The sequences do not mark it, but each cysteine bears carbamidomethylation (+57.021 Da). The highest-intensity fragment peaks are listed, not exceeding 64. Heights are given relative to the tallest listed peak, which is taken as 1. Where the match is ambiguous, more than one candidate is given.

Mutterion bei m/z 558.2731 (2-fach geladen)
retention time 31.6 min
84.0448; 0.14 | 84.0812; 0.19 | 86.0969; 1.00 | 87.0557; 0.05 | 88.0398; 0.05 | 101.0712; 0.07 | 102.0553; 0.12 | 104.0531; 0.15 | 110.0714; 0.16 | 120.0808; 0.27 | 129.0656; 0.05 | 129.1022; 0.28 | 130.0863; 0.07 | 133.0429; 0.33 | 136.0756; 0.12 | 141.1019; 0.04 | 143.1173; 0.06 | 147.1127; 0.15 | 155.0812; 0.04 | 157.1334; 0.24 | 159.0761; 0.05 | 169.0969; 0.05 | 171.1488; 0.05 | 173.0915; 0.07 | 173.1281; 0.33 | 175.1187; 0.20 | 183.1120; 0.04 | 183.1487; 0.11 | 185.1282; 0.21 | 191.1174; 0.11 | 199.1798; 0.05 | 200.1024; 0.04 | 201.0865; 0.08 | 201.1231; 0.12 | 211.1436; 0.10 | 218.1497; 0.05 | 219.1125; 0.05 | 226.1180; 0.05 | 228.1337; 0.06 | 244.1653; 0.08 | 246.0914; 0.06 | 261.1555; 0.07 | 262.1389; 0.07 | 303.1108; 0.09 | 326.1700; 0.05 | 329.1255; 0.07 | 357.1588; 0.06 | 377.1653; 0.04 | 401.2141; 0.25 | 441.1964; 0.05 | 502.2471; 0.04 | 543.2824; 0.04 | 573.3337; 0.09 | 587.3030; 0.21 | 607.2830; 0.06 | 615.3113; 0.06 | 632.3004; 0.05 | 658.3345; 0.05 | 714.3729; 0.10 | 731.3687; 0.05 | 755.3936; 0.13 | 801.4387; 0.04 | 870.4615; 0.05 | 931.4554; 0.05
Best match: SICPAPLDDK, probability 99%
Modifications: only the fixed ones; Elemental formula: C47H78N12O17S; Monoisotopic mass: 1114.5329 Da; Mass error: -1.1 ppm; Intensity explained: 44%; Bonds covered: 7 of 9; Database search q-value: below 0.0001; Stretches of unproven order: S1-I2, P6-L7
Labelled peaks:
84.08	imm(K-NH3)
86.10	imm(L/I)
88.04	imm(D)
129.10	y1-H2O+
130.09	y1-NH3+
133.04	imm(C(cam))
147.11	y1+
173.13	a2+
183.11	b2-H2O+
201.12	b2+
262.14	y2+
326.17	int(PLD)
329.13	int(CPA)
377.17	y3+
441.20	int(PLDD)
587.30	y5+
658.33	y6+
755.39	y7+

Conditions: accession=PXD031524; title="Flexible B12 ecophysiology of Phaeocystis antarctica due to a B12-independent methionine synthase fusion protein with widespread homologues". Source species: Phaeocystis antarctica. Protease for the digest: trypsin. The instrument was Q Exactive.